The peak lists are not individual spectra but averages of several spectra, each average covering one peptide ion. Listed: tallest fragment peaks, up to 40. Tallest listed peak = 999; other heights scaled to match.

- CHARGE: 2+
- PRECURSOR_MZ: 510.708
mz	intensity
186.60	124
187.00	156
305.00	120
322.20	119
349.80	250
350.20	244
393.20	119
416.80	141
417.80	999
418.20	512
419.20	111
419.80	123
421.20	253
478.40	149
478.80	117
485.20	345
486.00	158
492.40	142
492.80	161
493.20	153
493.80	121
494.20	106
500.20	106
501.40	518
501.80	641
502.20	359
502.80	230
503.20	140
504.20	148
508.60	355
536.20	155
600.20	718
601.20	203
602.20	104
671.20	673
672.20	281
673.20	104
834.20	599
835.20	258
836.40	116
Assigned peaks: {"b2": 187.00, "y2": 322.20, "b3": 350.20, "y6++": 417.80, "b4": 421.20, "y3": 485.20, "p-H2O++": 501.80, "b5": 536.20, "y4": 600.20, "y4 isotope": 601.20, "y5": 671.20, "y5 isotope": 672.20, "y6": 834.20, "y6 isotope": 835.20}
Top candidate: GEYADYM[Oxidation]R - confident
Elemental formula: C43H61N11O16S
Explained intensity: 54%
Cleavages seen: 5 of 7

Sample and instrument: Sample from Danio rerio. Which fragmentation method? CID. MS2 resolution: low (0.5 m/z tolerance).